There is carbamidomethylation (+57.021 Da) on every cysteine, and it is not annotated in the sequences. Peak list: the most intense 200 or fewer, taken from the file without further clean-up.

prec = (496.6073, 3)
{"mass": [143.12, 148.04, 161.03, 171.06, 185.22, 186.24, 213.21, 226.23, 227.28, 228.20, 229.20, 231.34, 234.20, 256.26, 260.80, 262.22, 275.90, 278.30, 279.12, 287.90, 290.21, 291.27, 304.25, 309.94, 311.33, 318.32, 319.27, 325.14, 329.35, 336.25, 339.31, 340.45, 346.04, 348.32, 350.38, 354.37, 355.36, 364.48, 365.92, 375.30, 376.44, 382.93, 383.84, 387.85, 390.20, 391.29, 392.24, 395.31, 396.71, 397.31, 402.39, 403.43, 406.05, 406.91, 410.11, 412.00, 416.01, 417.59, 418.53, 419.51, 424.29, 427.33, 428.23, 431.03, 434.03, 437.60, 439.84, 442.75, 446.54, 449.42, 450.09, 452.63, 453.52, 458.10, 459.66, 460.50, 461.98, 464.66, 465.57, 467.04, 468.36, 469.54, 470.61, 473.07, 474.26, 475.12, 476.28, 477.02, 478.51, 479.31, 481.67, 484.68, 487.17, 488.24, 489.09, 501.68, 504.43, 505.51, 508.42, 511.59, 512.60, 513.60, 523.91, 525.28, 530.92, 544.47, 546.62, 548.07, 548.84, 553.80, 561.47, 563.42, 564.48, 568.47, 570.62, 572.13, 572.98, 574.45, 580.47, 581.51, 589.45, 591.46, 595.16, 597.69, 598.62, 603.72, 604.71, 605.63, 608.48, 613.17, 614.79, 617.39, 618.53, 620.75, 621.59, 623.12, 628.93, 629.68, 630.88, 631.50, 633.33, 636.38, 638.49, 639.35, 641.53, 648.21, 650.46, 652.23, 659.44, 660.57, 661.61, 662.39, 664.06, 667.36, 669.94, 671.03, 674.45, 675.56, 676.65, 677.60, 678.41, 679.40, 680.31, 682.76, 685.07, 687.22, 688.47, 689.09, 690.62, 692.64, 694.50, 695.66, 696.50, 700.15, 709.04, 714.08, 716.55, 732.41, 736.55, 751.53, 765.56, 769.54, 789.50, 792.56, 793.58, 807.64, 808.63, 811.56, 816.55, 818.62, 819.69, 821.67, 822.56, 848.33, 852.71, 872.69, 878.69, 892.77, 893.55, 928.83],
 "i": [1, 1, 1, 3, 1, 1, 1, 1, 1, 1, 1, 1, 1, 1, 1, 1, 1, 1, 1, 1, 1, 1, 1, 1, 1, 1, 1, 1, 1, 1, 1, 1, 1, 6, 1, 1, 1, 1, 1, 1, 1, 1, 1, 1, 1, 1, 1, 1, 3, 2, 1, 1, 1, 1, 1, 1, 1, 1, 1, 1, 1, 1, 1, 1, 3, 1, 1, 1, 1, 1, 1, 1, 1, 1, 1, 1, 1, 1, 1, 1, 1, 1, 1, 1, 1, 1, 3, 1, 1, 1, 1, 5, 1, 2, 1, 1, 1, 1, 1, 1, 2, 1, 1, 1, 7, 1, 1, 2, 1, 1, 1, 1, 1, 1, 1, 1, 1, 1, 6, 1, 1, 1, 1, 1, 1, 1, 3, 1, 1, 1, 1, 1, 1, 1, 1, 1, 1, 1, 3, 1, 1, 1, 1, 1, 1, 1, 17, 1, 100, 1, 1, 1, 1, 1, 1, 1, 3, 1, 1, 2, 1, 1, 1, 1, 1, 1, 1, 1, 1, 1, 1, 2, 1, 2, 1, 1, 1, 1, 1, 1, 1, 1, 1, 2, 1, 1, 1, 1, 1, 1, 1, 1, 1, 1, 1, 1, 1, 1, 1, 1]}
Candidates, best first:
1. AVGTVIEAELDKSR	0.90
Precursor mass error: +0.6 ppm; Explained intensity: 56%; Bond coverage: 4 of 13; Measured neutral mass: 1486.800 Da
Ion assignments: [(530.92, "y9++"), (580.47, "y10++"), (630.88, "y11++"), (659.44, "y12++"), (171.06, "b2"), (488.24, "y4-NH3"), (650.46, "y12-H2O++"), (489.09, "y4-NH3 isotope")]

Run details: Species of origin: Staphylococcus aureus subsp. aureus str. Newman. Protein cleavage by trypsin. Which fragmentation method? CID. Fragments were measured at unit resolution, so match them within 0.5 m/z.